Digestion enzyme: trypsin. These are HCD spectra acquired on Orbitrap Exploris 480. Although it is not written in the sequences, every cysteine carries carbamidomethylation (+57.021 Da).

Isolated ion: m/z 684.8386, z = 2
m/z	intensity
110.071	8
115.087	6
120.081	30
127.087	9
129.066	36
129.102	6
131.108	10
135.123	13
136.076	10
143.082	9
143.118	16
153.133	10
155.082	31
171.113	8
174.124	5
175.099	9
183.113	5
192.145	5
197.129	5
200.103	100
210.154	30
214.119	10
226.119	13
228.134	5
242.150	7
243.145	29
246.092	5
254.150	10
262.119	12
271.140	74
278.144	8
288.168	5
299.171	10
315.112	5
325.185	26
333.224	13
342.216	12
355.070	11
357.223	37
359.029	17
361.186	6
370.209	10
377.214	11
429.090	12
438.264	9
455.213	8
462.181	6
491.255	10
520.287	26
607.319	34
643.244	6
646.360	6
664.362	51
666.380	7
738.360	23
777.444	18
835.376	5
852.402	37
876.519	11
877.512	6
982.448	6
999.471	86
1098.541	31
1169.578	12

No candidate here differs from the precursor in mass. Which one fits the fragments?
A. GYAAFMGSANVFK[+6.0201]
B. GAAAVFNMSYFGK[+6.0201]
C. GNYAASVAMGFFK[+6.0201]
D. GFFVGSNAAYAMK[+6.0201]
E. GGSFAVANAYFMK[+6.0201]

B
b and y ion matches: 1 for A, 14 for B, 1 for C, 1 for D and 1 for E.

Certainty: very strong, 99%
Assigned peaks: 115.087 internal AA-CO; 120.081 immonium F; 129.066 b2; 135.123 y1-H2O; 136.076 immonium Y; 143.082 internal AA; 143.118 internal AV-CO; 153.133 y1; 171.113 internal AV; 192.145 y2-H2O; 200.103 b3; 210.154 y2; 214.119 internal AAA; 242.150 internal AAV; 243.145 a4; 246.092 internal NM; 262.119 internal FN; 271.140 b4; 342.216 a5; 357.223 y3; 361.186 internal VFN; 370.209 b5; 520.287 y4; 607.319 y5; 738.360 y6; 835.376 y7-NH3; 852.402 y7; 982.448 y8-NH3; 999.471 y8; 1098.541 y9; 1169.578 y10